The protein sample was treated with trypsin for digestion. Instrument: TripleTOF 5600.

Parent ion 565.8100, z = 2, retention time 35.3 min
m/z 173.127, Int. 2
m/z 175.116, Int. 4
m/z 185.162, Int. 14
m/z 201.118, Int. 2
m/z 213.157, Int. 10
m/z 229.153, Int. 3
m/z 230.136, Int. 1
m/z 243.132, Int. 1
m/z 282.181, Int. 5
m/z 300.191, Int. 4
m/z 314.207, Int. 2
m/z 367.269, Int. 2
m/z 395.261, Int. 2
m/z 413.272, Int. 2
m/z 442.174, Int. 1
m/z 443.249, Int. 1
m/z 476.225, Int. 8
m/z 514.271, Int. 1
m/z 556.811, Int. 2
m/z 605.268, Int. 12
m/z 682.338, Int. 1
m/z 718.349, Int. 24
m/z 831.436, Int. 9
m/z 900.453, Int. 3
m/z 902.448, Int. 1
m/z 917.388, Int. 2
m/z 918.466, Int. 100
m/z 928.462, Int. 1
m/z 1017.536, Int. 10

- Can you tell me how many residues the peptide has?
  Length: 9 residues.

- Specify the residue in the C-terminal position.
  That is arginine (R).

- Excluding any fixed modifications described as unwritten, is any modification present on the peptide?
  No.

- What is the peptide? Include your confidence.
  IVSILEWDR
Reliability: 99%
Also possible: none in contention

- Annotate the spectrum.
  - 175.116: y1
- 185.162: a2
- 213.157: b2
- 243.132: int. LE
- 282.181: b3-H2O
- 300.191: b3
- 314.207: int. SIL
- 395.261: b4-H2O
- 413.272: b4
- 443.249: int. SILE
- 476.225: y3
- 556.811: parent-H2O 2+
- 605.268: y4
- 718.349: y5
- 831.436: y6
- 900.453: y7-H2O
- 918.466: y7
- 1017.536: y8